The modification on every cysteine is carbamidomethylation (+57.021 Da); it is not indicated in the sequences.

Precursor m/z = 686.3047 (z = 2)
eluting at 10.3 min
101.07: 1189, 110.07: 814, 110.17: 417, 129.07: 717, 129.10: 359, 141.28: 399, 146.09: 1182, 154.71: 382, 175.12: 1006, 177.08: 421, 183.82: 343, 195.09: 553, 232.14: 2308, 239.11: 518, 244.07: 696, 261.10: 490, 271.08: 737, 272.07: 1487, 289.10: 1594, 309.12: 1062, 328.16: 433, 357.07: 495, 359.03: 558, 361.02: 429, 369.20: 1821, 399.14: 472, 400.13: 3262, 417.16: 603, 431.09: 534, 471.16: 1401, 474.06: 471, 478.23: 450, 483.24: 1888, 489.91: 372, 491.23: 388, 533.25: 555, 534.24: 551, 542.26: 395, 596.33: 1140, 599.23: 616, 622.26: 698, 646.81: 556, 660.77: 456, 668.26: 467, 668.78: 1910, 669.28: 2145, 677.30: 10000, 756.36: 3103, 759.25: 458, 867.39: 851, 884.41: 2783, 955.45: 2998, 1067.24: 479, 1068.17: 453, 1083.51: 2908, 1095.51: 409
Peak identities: 101.07 is a1 | 110.07 is immonium H | 175.12 is y1 | 195.09 is internal-HG | 232.14 is y2 | 261.10 is a2 | 271.08 is b2-H2O | 272.07 is b2-NH3 | 289.10 is b2 | 328.16 is internal-QAQ | 369.20 is y3 | 399.14 is b3-H2O | 400.13 is b3-NH3 | 417.16 is b3 | 471.16 is b4-NH3 | 478.23 is y8++ | 483.24 is y4 | 542.26 is y9++ | 596.33 is y5 | 599.23 is b5-NH3 | 677.30 is parent-H2O++ | 756.36 is y6 | 759.25 is b6-NH3 | 867.39 is y7-NH3 | 884.41 is y7 | 955.45 is y8 | 1083.51 is y9
Best match: QCQAQCINHGR (99%)
Error: +1.2 ppm; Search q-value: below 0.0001; Observed mass: 1370.595 Da

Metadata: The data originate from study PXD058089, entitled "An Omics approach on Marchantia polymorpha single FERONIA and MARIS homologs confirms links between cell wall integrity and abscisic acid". Sample organism: Marchantia polymorpha. Experimental condition: run type: fraction series; material: thallus with rhizoids; pooled conditions: Tak-1, Tak-2, Mpfer-1, Mpmri-1; extract: strong cation exchange fractionation; fraction: SCX fraction 8. enzyme=trypsin. Instrument: Q Exactive Plus; fragmentation: HCD.